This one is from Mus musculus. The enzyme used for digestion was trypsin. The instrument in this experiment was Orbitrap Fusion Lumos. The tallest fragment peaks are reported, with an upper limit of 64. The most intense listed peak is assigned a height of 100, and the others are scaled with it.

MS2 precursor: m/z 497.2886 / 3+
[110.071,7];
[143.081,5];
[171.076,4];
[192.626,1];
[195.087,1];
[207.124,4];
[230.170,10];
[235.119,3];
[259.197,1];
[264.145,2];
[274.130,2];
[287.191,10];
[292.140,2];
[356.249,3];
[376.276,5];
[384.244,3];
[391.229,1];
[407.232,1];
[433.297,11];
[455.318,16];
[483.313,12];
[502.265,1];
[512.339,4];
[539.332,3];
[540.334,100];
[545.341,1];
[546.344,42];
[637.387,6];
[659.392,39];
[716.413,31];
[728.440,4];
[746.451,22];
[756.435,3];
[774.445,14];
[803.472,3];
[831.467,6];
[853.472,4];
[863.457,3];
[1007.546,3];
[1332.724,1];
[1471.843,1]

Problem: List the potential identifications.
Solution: (+229.16)-GPVGPHGP(+15.99)P(+15.99)GK(+229.16), probability 90%

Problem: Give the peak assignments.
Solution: 376.276: y1 | 433.297: y2 | 546.344: y3 | 659.392: y4 | 716.413: y5 | 853.472: y6 | 1007.546: y8 | 287.191: b1 | 384.244: b2 | 483.313: b3 | 540.334: b4 | 637.387: b5 | 774.445: b6 | 831.467: b7 | 756.435: b6-H2O | 407.232: b7-H2O++ | 259.197: a1 | 356.249: a2 | 455.318: a3 | 512.339: a4 | 746.451: a6 | 803.472: a7 | 143.081: internal-GP(+15.99)-CO | 171.076: internal-GP(+15.99) | 195.087: internal-HG | 207.124: internal-PH-CO | 235.119: internal-PH | 292.140: internal-GPH | 110.071: Imm-H | 230.170: cleaved tag